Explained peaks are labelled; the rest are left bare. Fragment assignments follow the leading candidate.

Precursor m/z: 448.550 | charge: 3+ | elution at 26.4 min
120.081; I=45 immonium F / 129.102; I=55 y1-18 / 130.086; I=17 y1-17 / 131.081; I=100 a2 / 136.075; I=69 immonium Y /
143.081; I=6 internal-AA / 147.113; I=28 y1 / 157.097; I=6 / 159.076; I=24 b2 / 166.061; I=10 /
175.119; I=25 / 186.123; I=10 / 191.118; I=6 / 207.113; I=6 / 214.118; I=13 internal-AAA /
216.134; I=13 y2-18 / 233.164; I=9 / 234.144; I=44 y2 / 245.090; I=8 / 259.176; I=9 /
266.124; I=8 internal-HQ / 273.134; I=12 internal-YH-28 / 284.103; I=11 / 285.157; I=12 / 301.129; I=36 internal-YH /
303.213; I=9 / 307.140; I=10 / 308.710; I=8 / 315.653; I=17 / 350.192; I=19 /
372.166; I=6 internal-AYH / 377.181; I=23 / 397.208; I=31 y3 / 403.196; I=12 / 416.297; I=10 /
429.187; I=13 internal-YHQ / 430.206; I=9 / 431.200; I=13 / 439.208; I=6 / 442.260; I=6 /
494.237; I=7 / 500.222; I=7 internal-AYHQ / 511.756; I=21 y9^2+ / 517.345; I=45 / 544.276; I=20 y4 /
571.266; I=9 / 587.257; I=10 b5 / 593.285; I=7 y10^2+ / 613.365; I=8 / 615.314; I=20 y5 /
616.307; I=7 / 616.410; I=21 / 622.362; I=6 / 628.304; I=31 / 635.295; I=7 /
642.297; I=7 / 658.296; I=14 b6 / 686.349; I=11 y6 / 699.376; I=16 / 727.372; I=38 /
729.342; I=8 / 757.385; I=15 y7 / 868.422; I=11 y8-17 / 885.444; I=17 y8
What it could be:
1. SAYHQAAAFYSK (99%)
Chemical formula: C62H86N16O18 | Intensity explained: 59% | Cleavages seen: 10 of 11 | Source protein: Alpha-2-macroglobulin (LOC127362918, A0A8P4G962) | Taxon: Dicentrarchus labrax | Precursor neutral mass: 1342.628 Da

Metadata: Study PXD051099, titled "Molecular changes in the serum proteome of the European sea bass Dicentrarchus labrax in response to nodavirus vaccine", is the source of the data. Sample: Dicentrarchus labrax. The study characterises the serum proteome of European sea bass by shotgun proteomics and compares serum from fish vaccinated against red-spotted grouper nervous necrosis nodavirus (RGNNV) with serum from unvaccinated fish. Recorded for this sample: material: blood serum. The protease used was trypsin. Spectra were acquired on Orbitrap Exploris 480.